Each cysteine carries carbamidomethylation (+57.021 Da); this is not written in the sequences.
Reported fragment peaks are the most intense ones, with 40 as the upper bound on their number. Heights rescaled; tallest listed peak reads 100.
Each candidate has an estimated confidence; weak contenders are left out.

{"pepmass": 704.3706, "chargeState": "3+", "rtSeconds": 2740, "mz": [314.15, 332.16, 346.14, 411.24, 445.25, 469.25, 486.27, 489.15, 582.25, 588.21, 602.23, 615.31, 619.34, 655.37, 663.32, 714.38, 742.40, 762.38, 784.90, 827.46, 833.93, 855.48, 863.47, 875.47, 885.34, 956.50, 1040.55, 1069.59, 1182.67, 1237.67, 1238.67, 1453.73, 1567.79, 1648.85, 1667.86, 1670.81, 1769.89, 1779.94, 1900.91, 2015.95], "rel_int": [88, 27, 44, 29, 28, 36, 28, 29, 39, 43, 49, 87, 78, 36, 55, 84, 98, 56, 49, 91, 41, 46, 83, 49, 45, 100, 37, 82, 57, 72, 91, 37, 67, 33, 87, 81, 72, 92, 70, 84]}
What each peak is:
  411.24 y3 +VHR
  655.37 y5 +ML
  742.40 y6 +S
  855.48 y7 +L
  1237.67 y11
  619.34 y11^2
  1453.73 y13 +SE
  1567.79 y14 +N
  833.93 y15^2 +V
  1779.94 y16 +L
  332.16 b3 +MSI
  445.25 b4 +L
  1648.85 y15-H2O
  314.15 b3-H2O
  1238.67 y11 M+1
Candidate: MSILVNSEPVDALSMLVHR
Confidence in the match: confident, 99%
Modified residues: none
Error: -0.7 ppm
Bonds covered: 9 of 18
Taxon: Caulobacter vibrioides
Precursor neutral mass: 2110.090 Da

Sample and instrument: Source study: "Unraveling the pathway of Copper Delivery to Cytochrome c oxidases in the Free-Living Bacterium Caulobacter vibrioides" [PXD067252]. Source organism: Caulobacter vibrioides NA1000. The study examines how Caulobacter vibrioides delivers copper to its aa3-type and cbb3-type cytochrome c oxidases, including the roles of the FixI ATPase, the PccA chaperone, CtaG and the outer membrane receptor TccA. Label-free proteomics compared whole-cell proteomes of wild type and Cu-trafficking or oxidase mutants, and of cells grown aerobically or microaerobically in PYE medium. Experimental condition: strain: NA1000; material: whole cells. The digesting enzyme was trypsin. Instrument | timsTOF Pro.